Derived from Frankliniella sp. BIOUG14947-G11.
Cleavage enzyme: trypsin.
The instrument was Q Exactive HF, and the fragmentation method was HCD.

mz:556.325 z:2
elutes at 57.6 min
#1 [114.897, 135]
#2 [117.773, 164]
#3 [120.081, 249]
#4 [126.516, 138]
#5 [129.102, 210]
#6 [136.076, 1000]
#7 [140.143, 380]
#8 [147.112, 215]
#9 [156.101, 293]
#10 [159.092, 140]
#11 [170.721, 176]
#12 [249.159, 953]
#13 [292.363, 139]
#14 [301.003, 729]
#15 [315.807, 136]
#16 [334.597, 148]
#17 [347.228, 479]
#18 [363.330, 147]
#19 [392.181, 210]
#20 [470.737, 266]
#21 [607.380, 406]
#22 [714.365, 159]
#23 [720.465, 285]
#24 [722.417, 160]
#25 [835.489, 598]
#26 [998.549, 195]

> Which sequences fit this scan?
LYDLFLK[Lactyl]K [90%]

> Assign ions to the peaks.
136.076 = Y immonium, 249.159 = a(2), 835.489 = y(6), 347.228 = y(2), 607.380 = y(4), 720.465 = y(5), 120.081 = F immonium, 147.112 = y(1), 392.181 = b(3), 129.102 = y(1)-H2O, 998.549 = y(7)

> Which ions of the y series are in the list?
y1, y2, y4, y5, y6 and y7.

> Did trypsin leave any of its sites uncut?
No missed sites.